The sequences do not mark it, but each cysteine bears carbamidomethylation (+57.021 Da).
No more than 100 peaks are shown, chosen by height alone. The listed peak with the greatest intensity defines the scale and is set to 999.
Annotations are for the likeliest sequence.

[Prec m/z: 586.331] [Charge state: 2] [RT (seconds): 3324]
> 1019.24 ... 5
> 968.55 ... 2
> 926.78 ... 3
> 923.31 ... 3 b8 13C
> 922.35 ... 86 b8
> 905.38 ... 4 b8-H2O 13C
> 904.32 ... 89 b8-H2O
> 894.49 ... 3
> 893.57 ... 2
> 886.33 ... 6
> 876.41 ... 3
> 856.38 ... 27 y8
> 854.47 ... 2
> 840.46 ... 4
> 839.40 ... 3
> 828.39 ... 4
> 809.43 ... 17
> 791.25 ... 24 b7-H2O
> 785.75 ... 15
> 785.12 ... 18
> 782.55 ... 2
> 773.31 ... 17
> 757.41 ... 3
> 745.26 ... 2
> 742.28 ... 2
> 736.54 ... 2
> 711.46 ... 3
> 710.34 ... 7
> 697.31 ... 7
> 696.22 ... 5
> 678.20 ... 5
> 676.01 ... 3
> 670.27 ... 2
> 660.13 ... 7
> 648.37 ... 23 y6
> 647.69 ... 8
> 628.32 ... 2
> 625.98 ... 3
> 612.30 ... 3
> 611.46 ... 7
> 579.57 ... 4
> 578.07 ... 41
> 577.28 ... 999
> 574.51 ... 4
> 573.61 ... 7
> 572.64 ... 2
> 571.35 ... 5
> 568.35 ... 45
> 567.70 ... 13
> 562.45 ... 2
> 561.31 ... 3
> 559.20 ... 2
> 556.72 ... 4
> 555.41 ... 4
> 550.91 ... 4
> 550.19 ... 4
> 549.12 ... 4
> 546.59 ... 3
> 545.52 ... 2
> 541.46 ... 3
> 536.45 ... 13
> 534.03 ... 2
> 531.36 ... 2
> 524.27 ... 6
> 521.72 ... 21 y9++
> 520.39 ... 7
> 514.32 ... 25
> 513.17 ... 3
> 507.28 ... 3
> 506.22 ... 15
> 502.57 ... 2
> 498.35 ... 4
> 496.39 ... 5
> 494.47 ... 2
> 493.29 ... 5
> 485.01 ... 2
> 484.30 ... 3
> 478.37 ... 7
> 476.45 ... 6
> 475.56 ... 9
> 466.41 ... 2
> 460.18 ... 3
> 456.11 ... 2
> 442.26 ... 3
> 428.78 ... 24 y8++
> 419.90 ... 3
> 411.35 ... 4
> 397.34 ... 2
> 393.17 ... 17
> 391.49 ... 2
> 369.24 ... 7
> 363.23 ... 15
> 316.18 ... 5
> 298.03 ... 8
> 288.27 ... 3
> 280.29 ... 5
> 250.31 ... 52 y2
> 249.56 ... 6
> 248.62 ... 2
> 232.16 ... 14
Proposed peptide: EWAHATIIPK[Label:13C(6)]
Confidence: high
Elemental formula: C49[13C]6H84N14O14; Calculated monoisotopic mass: 1170.6493 Da; Share of listed intensity explained: 18%; Cleavages seen: 4 of 9; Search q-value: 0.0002; From protein: Serine/threonine-protein phosphatase 2A 65 kDa regulatory subunit A alpha isoform (Ppp2r1a, Q76MZ3); Taxon: Mus musculus; Measured neutral mass: 1170.647 Da; Residues the ladder does not order: A3-H4, A5-I8, P9-K10

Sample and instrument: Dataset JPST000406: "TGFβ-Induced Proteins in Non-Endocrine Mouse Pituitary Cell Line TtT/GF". The sample was taken from Mus musculus. The enzyme used for digestion was trypsin. What were the spectra measured on? LTQ Orbitrap. Fragments were measured at unit resolution, so match them within 0.5 m/z.